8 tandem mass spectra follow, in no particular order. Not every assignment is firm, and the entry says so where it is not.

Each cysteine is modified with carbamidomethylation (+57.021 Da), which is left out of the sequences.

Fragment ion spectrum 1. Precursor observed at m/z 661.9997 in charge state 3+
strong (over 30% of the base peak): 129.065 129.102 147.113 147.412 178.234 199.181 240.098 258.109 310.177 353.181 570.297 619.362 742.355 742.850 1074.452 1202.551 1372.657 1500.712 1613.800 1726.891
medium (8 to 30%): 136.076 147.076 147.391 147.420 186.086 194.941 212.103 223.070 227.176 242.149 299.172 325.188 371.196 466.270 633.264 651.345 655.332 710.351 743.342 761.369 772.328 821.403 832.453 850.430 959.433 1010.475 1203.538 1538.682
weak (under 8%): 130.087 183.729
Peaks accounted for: 353.181 b3-H2O, 240.098 b2-H2O, 1202.551 y10, 129.102 y1-H2O, 1074.452 y9, 570.297 y4, 1726.891 y15, 1613.800 y14, 1372.657 y12, 258.109 b2, 1500.712 y13, 199.181 int LL-CO, 310.177 y2, 147.113 y1, 742.355 y13-NH3^2, 959.433 y8, 147.076 y2-NH3^2, 227.176 int LL, 299.172 int LQG, 371.196 b3, 136.076 immonium Y, 466.270 b4-H2O, 651.345 b6-H2O, 242.149 int QL, 186.086 int QG, 130.087 y1-NH3
Assignment: EQLLQGIKN[Deamidated]GNM[Oxidation]APYYK
Certainty: 98%
Next best: -
Calculated monoisotopic mass: 1982.9772 Da

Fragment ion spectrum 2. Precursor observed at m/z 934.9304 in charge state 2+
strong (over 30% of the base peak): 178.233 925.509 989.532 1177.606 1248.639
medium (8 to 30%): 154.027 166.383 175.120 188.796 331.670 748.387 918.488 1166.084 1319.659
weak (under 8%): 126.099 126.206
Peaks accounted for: 1177.606 y11, 989.532 y9, 1248.639 y12, 1319.659 y13, 918.488 y8, 748.387 y6, 175.120 y1
Assignment: SSGDSDAASTAAVETTLER via the M+1 peak
Certainty: 90%
Next best: -
Calculated monoisotopic mass: 1866.8443 Da

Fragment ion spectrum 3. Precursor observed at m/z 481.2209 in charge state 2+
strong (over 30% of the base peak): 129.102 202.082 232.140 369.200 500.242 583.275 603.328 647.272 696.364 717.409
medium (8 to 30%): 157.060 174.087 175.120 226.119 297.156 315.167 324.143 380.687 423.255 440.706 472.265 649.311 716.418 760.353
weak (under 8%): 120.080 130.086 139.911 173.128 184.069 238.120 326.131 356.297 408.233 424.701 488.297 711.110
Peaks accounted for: 583.275 y5-CH4SO, 500.242 y4, 647.272 y5, 369.200 y3, 232.140 y2, 696.364 y6-CH4SO, 202.082 b2, 380.687 y6^2, 174.087 a2, 760.353 y6, 315.167 b3, 175.120 y1, 297.156 b3-H2O, 324.143 y5^2, 326.131 int MHG, 184.069 b2-H2O
Assignment: NSLM[Oxidation]MHGR
Certainty: 95%
Next best: -
Calculated monoisotopic mass: 960.4270 Da

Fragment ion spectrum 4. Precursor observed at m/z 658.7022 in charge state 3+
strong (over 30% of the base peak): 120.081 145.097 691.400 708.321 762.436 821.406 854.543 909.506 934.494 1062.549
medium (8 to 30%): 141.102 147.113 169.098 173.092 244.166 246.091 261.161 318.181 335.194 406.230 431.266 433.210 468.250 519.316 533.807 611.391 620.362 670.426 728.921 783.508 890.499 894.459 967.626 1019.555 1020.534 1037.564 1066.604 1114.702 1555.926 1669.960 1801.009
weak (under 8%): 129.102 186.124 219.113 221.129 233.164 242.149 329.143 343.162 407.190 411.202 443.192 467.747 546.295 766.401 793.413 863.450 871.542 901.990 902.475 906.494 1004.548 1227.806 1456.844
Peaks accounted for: 120.081 immonium F, 854.543 y8, 145.097 a2, 173.092 b2, 1114.702 y10, 1669.960 y15, 244.166 y2, 967.626 y9, 1801.009 y16, 670.426 y6, 783.508 y7, 1555.926 y14, 147.113 y1, 728.921 y13^2, 329.143 int VND, 1456.844 y13, 343.162 int NDI, 443.192 int NVND, 129.102 y1-H2O
Assignment: TAMNVNDIFLAIANKLPK via the M+1 peak
Certainty: 99%
Next best: -
Calculated monoisotopic mass: 1972.0816 Da

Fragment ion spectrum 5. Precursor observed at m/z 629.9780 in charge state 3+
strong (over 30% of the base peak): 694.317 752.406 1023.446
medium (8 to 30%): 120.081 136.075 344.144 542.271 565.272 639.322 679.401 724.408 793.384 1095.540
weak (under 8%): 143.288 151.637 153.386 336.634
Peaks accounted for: 752.406 b7, 694.317 y5, 1023.446 y8, 1095.540 b10, 120.081 immonium F, 639.322 b6, 344.144 int LDD, 565.272 y4, 542.271 b5, 793.384 y6, 724.408 a7
Assignment: [Carbamyl]-GGLRDPILDDVEDFQR
Certainty: 35%
Next best: something unlisted (prob. 65%)

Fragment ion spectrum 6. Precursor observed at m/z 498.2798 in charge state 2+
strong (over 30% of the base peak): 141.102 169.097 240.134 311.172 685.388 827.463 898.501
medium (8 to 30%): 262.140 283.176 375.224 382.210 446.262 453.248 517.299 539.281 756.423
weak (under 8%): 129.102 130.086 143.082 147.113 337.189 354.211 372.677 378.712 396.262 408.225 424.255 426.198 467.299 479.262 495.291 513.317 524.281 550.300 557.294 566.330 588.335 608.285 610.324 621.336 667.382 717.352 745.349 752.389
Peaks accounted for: 685.388 y7, 240.134 b3, 827.463 y9, 169.097 b2, 898.501 y10, 311.172 b4, 141.102 a2, 756.423 y8, 283.176 a4, 539.281 int PAAALD, 446.262 y4, 375.224 y3, 517.299 y5, 262.140 y2, 424.255 int PAAAL, 147.113 y1, 129.102 y1-H2O, 588.335 y6, 667.382 y7-H2O, 621.336 b8, 130.086 y1-NH3, 550.300 b7, 408.225 b5, 479.262 b6, 143.082 int AA, 378.712 y8^2
Assignment: PAAAPAAALDK
Certainty: 99%
Next best: -
Calculated monoisotopic mass: 994.5447 Da

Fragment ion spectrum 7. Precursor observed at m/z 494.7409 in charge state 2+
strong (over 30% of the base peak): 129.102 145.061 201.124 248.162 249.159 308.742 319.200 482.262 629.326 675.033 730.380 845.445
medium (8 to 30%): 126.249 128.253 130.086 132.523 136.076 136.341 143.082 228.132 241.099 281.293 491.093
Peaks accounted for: 730.380 y6, 145.061 b2, 629.326 y5, 319.200 y3, 482.262 y4, 129.102 y1-H2O, 248.162 y2, 136.076 immonium Y, 130.086 y1-NH3
Assignment: SGNTFYATK
Certainty: 99%
Next best: -
Calculated monoisotopic mass: 987.4662 Da

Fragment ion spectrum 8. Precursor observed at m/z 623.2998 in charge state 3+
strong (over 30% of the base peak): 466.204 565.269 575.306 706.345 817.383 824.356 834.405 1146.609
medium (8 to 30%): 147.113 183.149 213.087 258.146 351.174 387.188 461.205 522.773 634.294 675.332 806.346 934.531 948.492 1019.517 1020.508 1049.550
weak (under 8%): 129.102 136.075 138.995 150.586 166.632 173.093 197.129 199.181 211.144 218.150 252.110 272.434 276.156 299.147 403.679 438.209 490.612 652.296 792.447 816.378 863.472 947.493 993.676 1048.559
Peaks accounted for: 824.356 b8, 706.345 y6, 817.383 y7-NH3, 565.269 b5, 466.204 b4, 834.405 y7, 575.306 y5, 806.346 b8-H2O, 387.188 y3-H2O, 147.113 y1, 522.773 y9^2, 258.146 y2-H2O, 461.205 b9^2, 351.174 b3, 634.294 b6-H2O, 183.149 int PL-CO, 276.156 y2, 947.493 y8, 252.110 b2, 403.679 b8-H2O^2, 211.144 int PL, 652.296 b6, 129.102 y1-H2O, 438.209 a4
Assignment: HNVDVSN[Deamidated]GPLQMGLEEK
Certainty: 90%
Next best: -
Calculated monoisotopic mass: 1866.8782 Da

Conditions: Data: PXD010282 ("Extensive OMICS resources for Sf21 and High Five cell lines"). Species listed for the study: Spodoptera frugiperda and Trichoplusia ni. For digestion, trypsin was used. The peak lists were processed by MaxQuant, which moves fragments of known charge to their 1+ m/z.